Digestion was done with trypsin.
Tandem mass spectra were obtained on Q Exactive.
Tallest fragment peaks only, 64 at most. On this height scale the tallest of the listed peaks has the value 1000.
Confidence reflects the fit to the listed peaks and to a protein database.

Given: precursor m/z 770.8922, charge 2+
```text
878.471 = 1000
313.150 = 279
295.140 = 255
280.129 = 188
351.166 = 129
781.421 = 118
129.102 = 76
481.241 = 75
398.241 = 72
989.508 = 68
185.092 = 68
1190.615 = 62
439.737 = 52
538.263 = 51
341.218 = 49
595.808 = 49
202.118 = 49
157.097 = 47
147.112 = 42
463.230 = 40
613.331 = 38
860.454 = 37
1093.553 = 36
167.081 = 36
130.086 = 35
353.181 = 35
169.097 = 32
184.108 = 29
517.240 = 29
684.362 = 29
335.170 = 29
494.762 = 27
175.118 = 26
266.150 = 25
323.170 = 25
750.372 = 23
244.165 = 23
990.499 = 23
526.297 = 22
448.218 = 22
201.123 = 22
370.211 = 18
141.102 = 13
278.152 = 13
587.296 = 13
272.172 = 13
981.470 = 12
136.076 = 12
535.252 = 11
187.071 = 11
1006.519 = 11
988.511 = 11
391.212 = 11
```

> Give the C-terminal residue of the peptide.
Residue: lysine (K).

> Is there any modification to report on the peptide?
Yes, as follows: cyclisation to pyroglutamate on the N-terminus.

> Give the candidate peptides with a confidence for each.
* [-17.0265]-QAPAPSQPPASQGPPK, secure

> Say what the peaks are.
129.102 y1-H2O; 130.086 y1-NH3; 141.102 int. AP-CO; 147.112 y1; 157.097 int. PS-CO; 167.081 int. PS-H2O; 169.097 int. AP; 185.092 int. PS; 244.165 y2; 266.150 int. PAP; 280.129 b3; 295.140 int. PSQ-H2O; 313.150 int. PSQ; 323.170 a4; 341.218 y3; 351.166 b4; 353.181 int. PAPS; 391.212 y8 2+; 398.241 y4; 439.737 y9 2+; 448.218 b5; 481.241 int. PAPSQ; 494.762 y10-H2O 2+; 517.240 b6-H2O; 526.297 y5; 535.252 b6; 538.263 int. PPASQG; 587.296 y12-NH3 2+; 595.808 y12 2+; 613.331 y6; 684.362 y7; 781.421 y8; 860.454 y9-H2O; 878.471 y9; 988.511 y10-H2O; 989.508 y10-NH3; 1006.519 y10; 1093.553 y11; 1190.615 y12

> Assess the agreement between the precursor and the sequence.
The expected m/z is 770.8914, making the error +1.1 ppm.